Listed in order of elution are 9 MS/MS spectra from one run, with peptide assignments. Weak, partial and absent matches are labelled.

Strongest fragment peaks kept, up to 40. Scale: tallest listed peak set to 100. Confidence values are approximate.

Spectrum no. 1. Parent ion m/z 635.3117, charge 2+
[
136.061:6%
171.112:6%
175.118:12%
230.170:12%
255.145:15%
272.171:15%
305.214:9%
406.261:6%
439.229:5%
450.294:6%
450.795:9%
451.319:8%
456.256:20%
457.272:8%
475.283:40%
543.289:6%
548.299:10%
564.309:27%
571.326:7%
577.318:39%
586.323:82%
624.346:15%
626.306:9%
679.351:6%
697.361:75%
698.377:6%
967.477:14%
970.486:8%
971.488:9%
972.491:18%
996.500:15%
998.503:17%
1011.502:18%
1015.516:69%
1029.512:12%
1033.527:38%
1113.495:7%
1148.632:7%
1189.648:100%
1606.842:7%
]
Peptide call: (tmtpro)-TS(ph)PGSPSPR - 0.99
Organism: Mus musculus
Peak labels: 175.118 y1; 255.145 y2-NH3; 272.171 y2; 305.214 tag ion; 406.261 b1; 439.229 y4-NH3; 456.256 y4; 475.283 b2-H3PO4; 543.289 y5; 586.323 precursor-H3PO4++; 626.306 precursor-H2O++; 679.351 y7-H2O; 697.361 y7

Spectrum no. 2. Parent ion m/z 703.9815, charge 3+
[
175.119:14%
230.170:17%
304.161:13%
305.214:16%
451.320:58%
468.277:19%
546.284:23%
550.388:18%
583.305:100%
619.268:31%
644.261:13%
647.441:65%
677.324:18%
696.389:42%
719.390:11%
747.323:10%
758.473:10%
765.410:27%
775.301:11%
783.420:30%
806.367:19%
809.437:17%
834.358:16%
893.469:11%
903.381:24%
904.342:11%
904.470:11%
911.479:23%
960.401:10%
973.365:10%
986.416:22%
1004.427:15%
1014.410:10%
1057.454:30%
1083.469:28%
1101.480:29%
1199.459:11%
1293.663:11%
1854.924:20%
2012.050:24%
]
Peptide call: (tmtpro)-YDLSQPTS(ph)SQGEEER - 0.90
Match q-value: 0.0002 | Organism: Mus musculus
Peak labels: 175.119 y1; 304.161 y2; 305.214 tag ion; 468.277 b1; 583.305 b2; 619.268 y5; 696.389 b3; 747.323 y6; 765.410 b4-H2O; 783.420 b4; 834.358 y7; 893.469 b5-H2O; 903.381 y8-H3PO4; 911.479 b5; 1004.427 y9-H3PO4; 1101.480 y10-H3PO4; 1199.459 y10

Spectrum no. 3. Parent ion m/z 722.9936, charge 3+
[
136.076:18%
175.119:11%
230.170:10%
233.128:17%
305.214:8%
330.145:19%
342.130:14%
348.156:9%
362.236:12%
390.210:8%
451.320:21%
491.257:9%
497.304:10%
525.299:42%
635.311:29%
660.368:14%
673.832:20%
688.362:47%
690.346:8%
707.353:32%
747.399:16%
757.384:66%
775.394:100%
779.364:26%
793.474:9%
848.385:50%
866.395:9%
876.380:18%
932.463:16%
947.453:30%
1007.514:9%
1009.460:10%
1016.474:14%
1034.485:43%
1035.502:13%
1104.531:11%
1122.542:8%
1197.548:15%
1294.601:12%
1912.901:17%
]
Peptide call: (tmtpro)-GYYSPYSVS(ph)GSGSTAGSR - 0.95
Organism: Mus musculus
Peak labels: 136.076 Imm-Y; 175.119 y1; 305.214 tag ion; 330.145 internal YSP-H2O; 348.156 internal YSP; 362.236 b1; 390.210 y4; 491.257 y5; 497.304 a2; 525.299 b2; 635.311 y7; 660.368 a3; 688.362 b3; 747.399 a4; 757.384 b4-H2O; 775.394 b4; 779.364 y9; 848.385 y10-H3PO4; 947.453 y11-H3PO4; 1007.514 a6; 1034.485 y12-H3PO4; 1035.502 b6; 1104.531 b7-H2O; 1122.542 b7; 1197.548 y13-H3PO4; 1294.601 y14-H3PO4

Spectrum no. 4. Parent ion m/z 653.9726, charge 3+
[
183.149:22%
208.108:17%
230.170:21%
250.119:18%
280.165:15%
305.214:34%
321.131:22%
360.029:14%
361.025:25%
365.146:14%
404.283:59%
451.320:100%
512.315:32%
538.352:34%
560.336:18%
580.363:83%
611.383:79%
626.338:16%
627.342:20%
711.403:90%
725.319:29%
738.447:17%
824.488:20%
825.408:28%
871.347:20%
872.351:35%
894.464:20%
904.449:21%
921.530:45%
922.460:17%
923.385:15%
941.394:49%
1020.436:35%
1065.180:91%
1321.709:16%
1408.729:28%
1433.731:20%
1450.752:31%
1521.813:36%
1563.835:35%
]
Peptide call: (tmtpro)-SS(ph)PSES(ph)PLMEK(tmtpro) - 0.60; (tmtpro)-S(ph)S(ph)PSESPLMEK(tmtpro) - 0.15; (tmtpro)-SS(ph)PS(ph)ESPLMEK(tmtpro) - 0.10; (tmtpro)-S(ph)SPSES(ph)PLMEK(tmtpro) - 0.10
Organism: Mus musculus
Peak labels (first sequence): 305.214 tag ion; 451.320 y1; 580.363 y2; 711.403 y3; 725.319 b4-H2O; 824.488 y4; 941.394 b6-H3PO4

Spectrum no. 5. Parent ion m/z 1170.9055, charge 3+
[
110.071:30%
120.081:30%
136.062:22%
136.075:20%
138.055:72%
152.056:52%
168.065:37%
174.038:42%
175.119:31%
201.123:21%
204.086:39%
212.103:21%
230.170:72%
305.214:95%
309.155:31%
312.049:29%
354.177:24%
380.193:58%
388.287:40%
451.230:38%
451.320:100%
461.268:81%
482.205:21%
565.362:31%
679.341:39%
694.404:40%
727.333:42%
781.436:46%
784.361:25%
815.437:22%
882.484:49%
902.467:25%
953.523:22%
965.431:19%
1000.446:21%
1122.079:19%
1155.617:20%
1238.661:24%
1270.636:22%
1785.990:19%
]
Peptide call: (tmtpro)-SS(ph)PAGFSFGAGVNNPPNAAIDTTATSENK(tmtpro) - 0.85
Organism: Mus musculus
Peak labels: 120.081 Imm-F; 305.214 tag ion; 309.155 internal NPP; 354.177 internal PNAA; 380.193 internal PPNA; 451.230 internal PPNAA; 451.320 y1; 461.268 b2-H3PO4; 565.362 y2; 694.404 y3; 727.333 b4; 781.436 y4; 784.361 b5; 882.484 y5; 953.523 y6; 1000.446 b7-H2O; 1155.617 y8; 1270.636 y9

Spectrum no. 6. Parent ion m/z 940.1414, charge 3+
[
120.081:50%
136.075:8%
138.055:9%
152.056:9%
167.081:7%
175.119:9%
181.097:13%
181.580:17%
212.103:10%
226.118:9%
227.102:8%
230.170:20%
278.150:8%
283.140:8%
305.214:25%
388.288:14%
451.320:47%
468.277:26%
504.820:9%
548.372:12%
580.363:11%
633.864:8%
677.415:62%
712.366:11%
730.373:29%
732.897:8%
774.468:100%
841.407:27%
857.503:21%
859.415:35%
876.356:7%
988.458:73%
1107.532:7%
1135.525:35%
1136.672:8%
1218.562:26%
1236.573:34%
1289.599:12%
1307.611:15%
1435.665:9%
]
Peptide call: (tmtpro)-YFDEEFTAQTITIT(ph)PPEK(tmtpro) - 0.95
Organism: Mus musculus
Peak labels: 120.081 Imm-F; 136.075 Imm-Y; 227.102 internal PE; 305.214 tag ion; 451.320 y1; 468.277 b1; 580.363 y2; 677.415 y3; 712.366 b3-H2O; 730.373 b3; 774.468 y4; 841.407 b4-H2O; 857.503 y5-H3PO4; 859.415 b4; 988.458 b5; 1107.532 a6; 1135.525 b6; 1218.562 b7-H2O; 1236.573 b7; 1289.599 b8-H2O; 1307.611 b8; 1435.665 b9

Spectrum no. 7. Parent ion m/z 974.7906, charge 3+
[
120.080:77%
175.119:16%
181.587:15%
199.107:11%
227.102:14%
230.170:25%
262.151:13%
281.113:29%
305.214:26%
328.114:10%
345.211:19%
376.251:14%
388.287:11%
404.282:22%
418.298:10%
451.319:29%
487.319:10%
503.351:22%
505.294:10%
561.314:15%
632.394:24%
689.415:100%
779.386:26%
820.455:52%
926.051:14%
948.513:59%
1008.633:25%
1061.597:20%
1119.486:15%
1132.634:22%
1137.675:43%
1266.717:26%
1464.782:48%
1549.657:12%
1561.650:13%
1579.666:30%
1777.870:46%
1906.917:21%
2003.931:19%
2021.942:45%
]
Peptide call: (tmtpro)-VVEGMQLALPEESSSS(ph)DSMWLSR - 0.25; (tmtpro)-VVEGMQLALPEESS(ph)SSDSMWLSR - 0.25; (tmtpro)-VVEGMQLALPEESSS(ph)SDSMWLSR - 0.25; (tmtpro)-VVEGMQLALPEES(ph)SSSDSMWLSR - 0.20
Organism: Mus musculus
Peak labels (first sequence): 175.119 y1; 262.151 y2; 305.214 tag ion; 404.282 b1; 503.351 b2; 561.314 y4; 632.394 b3; 689.415 b4; 779.386 y6; 820.455 b5; 948.513 b6; 1061.597 b7; 1132.634 b8; 1579.666 y14-H3PO4

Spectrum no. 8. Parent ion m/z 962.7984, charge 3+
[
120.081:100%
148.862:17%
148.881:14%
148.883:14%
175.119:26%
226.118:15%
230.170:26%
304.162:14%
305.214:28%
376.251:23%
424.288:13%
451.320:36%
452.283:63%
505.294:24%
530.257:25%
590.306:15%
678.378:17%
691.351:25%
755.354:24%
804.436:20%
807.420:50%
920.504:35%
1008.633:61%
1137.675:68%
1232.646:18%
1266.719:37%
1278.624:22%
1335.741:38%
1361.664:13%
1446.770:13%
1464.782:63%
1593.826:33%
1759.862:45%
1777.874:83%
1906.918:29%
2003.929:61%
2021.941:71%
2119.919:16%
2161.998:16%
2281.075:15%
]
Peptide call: (tmtpro)-FPEELTQTFM(ox)SC(cam)NLITGM(ox)FQR - 0.90
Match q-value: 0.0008 | Organism: Mus musculus
Peak labels: 120.081 Imm-F; 175.119 y1; 305.214 tag ion; 424.288 a1; 452.283 b1; 590.306 y5-CH4SO; 678.378 b3; 691.351 y6-CH4SO; 755.354 y6; 804.436 y7-CH4SO; 807.420 b4; 920.504 b5; 1232.646 b8-H2O; 1278.624 y11-CH4SO

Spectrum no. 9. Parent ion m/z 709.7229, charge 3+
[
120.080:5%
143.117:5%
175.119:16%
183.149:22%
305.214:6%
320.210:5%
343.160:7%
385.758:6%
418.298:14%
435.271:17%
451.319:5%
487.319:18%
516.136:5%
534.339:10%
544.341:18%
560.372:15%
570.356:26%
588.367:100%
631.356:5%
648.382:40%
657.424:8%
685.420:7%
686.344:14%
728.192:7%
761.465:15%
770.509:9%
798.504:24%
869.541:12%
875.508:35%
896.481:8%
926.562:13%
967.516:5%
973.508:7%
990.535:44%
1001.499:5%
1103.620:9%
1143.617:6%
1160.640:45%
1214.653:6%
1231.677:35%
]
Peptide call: (tmtpro)-LS(ph)TPIAGLDNINVFLR - 0.65; (tmtpro)-LST(ph)PIAGLDNINVFLR - 0.30
Organism: Mus musculus
Peak labels (first sequence): 120.080 Imm-F; 175.119 y1; 305.214 tag ion; 343.160 internal LDN; 418.298 b1; 435.271 y3; 487.319 b2-H3PO4; 534.339 y4; 588.367 b3-H3PO4; 631.356 y5-NH3; 648.382 y5; 685.420 b4-H3PO4; 686.344 b3; 761.465 y6; 798.504 b5-H3PO4; 869.541 b6-H3PO4; 875.508 y7; 896.481 b5; 926.562 b7-H3PO4; 967.516 b6; 973.508 y8-NH3; 990.535 y8; 1103.620 y9; 1143.617 y10-NH3; 1160.640 y10; 1214.653 y11-NH3; 1231.677 y11

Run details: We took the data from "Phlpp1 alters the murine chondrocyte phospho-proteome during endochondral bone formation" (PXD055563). Source organism: Mus musculus. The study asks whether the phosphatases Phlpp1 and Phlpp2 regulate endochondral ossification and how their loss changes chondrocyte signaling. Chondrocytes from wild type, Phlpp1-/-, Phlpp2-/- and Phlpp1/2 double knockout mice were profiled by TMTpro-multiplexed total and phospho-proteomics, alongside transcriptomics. Experimental condition: material: chondrocytes; extract: phosphopeptide enriched (Fe-NTA); fraction: 09. Enzyme used for proteolysis: trypsin. Data were collected on Orbitrap Fusion Lumos.